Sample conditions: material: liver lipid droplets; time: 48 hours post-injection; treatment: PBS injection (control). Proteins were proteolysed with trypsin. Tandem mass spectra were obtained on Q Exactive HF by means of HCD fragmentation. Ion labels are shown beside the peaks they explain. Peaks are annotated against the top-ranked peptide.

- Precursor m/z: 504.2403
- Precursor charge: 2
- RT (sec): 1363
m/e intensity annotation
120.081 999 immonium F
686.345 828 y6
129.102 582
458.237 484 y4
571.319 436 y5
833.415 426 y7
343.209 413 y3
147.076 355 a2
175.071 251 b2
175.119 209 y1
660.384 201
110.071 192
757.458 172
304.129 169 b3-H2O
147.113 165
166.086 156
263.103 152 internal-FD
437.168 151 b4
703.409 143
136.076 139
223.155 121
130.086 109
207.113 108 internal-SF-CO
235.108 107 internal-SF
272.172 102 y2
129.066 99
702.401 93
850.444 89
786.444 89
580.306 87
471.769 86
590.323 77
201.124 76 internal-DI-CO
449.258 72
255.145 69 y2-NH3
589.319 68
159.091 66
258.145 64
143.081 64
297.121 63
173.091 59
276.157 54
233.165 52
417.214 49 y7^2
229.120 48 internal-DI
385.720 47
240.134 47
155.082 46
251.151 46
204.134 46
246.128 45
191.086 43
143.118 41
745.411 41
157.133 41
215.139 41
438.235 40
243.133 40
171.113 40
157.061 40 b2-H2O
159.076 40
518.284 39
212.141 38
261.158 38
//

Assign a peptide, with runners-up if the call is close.
SSFDIDAPR - very likely, 90%

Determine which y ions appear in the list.
y1, y2, y3, y4, y5, y6 and y7.